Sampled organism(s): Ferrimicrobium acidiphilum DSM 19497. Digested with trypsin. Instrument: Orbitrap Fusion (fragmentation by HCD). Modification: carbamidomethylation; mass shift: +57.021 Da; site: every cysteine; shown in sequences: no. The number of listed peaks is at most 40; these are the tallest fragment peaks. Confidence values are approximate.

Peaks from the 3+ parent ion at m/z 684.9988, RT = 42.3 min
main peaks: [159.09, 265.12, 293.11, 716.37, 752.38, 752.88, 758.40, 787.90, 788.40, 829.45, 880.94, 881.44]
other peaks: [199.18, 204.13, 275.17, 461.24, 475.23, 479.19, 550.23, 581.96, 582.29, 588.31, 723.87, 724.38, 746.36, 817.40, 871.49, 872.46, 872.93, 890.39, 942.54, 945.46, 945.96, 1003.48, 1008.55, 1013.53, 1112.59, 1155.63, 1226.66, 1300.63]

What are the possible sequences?
YEWAGGYAFHLPTVADAGK (99%)

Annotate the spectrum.
159.09	immonium W
204.13	y2
265.12	a2
275.17	y3
293.11	b2
461.24	y5
479.19	b3
550.23	b4
723.87	y14 2+
724.38	y14 2+ isotope
752.38	y15 2+
752.88	y15 2+ isotope
758.40	y8
787.90	y16 2+
788.40	y16 2+ isotope
871.49	y9
880.94	y17 2+
881.44	y17 2+ isotope
945.46	y18 2+
1008.55	y10
1155.63	y11
1226.66	y12